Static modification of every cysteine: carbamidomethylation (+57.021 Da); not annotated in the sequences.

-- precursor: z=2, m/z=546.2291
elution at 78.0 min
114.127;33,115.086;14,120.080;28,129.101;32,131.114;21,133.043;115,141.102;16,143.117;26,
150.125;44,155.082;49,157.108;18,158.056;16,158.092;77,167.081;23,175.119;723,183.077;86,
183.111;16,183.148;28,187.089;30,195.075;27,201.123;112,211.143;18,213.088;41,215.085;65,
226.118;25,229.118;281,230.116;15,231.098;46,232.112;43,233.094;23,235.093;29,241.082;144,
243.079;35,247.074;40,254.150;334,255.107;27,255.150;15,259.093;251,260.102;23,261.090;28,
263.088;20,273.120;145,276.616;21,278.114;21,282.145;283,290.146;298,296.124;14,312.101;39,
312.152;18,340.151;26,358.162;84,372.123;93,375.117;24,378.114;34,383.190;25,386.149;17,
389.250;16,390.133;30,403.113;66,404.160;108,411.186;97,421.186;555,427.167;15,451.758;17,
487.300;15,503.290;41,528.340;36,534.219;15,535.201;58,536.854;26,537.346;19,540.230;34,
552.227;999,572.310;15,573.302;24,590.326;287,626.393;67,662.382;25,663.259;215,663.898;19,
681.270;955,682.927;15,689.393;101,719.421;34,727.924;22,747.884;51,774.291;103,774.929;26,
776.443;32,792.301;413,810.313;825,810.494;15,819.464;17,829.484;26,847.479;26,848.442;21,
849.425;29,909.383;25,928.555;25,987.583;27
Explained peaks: a2 at 155.08; y1-H2O at 157.11; y1-NH3 at 158.09; y1 at 175.12; b2 at 183.08; int. VE-CO at 201.12; int. VE at 229.12; int. EE-CO at 231.10; int. EM-CO at 233.09; int. MM-CO at 235.09; int. EE-H2O at 241.08; int. EM-H2O at 243.08; int. MD at 247.07; a3 at 254.15; int. EE at 259.09; int. EM at 261.09; int. MM at 263.09; y2-NH3 at 273.12; y4 2+ at 276.62; b3 at 282.15; y2 at 290.15; int. VEE-H2O at 340.15; int. VEE at 358.16; int. EEM-H2O at 372.12; int. MMD at 378.11; a4 at 383.19; int. EEM at 390.13; y3-NH3 at 404.16; b4 at 411.19; y3 at 421.19; y4-H2O at 534.22; y4-NH3 at 535.20; b5 at 540.23; y4 at 552.23; y5-H2O at 663.26; y5 at 681.27; y6-H2O at 792.30; y6 at 810.31; y7 at 909.38
Potential peptides:
- [Gln->pyro-Glu]-QAVEEMMDR | 99%
Formula: C43H70N12O17S2
Monoisotopic mass: 1090.4423 Da
Bond coverage: 7 of 8
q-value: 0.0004
Source protein: Shootin-1 (Shtn1, Q8K2Q9)
Position in protein: 408-416
Species: Mus musculus
Observed mass: 1090.444 Da

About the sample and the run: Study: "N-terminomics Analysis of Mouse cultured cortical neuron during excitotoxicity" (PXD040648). Biological source: Mus musculus. Sample details: strain: C57BL/6; material: primary cortical neurons (embryonic, 7 days in vitro); medium: neurobasal medium with B27; extract: N-terminal peptide enrichment (TAILS); fraction: fraction 1. The peptides come from proteins digested with trypsin. These are HCD spectra acquired on LTQ Orbitrap.